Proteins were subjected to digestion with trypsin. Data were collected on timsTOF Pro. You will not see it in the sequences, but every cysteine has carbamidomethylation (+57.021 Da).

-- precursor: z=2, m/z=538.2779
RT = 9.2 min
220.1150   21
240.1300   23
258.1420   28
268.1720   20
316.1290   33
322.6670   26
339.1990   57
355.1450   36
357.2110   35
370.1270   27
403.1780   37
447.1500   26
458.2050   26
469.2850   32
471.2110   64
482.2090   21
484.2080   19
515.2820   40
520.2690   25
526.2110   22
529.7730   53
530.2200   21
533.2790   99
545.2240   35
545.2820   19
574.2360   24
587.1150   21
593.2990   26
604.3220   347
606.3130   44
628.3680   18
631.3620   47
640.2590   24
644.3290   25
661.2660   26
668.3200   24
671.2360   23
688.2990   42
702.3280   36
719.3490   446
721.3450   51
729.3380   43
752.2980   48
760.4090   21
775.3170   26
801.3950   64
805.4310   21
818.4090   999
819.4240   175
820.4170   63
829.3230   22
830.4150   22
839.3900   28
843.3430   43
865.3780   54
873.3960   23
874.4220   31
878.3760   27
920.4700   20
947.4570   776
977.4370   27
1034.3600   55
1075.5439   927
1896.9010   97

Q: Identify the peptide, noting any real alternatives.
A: KEVDAIMNR
Chance of being right: 99%
Runners-up: nothing close

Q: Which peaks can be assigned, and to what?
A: 240.1300 = b2-H2O, 258.1420 = b2, 339.1990 = b3-H2O, 357.2110 = b3, 403.1780 = y3-NH3, 529.7730 = precursor-NH3^2+, 533.2790 = y4, 604.3220 = y5, 702.3280 = y6-NH3, 719.3490 = y6, 801.3950 = y7-NH3, 818.4090 = y7, 947.4570 = y8, 1075.5439 = precursor

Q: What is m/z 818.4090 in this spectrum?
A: m/z 818.4090 is due to y7, that is, the last 7 residues (VDAIMNR), charge 1+.

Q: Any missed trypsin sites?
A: Yes: after K1 (1 in all).

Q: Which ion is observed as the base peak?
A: The peak at m/z 818.4090 is assigned to y7, which represents the last 7 residues (VDAIMNR), charge 1+.